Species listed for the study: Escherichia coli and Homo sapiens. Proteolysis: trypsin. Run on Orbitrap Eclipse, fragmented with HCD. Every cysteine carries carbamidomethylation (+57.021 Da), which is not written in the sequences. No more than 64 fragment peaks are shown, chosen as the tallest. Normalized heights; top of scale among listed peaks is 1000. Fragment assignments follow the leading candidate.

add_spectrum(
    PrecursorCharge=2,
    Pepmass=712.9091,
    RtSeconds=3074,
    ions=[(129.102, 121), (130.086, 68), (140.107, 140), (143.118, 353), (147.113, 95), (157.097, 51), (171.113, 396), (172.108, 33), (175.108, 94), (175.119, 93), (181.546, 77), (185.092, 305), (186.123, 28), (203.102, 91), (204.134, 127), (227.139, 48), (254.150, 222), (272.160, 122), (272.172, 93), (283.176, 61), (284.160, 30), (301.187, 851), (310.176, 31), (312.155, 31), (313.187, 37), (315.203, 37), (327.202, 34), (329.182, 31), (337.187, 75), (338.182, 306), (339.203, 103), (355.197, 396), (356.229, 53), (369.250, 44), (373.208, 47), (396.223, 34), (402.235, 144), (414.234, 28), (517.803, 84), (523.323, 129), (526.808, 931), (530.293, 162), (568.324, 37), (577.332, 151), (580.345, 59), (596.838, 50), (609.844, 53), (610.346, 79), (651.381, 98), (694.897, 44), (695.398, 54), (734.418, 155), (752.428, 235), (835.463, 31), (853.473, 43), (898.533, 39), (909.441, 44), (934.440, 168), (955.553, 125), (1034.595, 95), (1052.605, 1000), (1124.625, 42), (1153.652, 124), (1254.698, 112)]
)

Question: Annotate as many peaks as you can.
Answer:
147.113	y1 +K
204.134	y2 +G
301.187	y3 +P
402.235	y4 +T
530.293	y6 +GA
898.533	y8 +K(prop)K(prop)
955.553	y9 +G
1052.605	y10 +P
526.808	y10 2+
1153.652	y11 +T
577.332	y11 2+
1254.698	y12 +T
171.113	b2 +AV
272.160	b3 +T
373.208	b4 +T
1124.625	b11
129.102	y1-H2O
130.086	y1-NH3
186.123	y2-H2O
283.176	y3-H2O
284.160	y3-NH3
1034.595	y10-H2O
517.803	y10-H2O 2+
568.324	y11-H2O 2+
254.150	b3-H2O
355.197	b4-H2O
143.118	a2
175.108	int. TT-CO
185.092	int. TT-H2O
203.102	int. TT
313.187	int. K(prop)GA
339.203	int. PGK(prop)
369.250	int. K(prop)K(prop)
414.234	int. K(prop)GAT
523.323	int. PGK(prop)K(prop)
580.345	int. PGK(prop)K(prop)G
651.381	int. PGK(prop)K(prop)GA

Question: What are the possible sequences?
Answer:
- AVTTPGK(prop)K(prop)GATPGK: 0.90

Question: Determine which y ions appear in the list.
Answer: y1, y2, y3, y4, y6, y8, y9, y10, y11 and y12.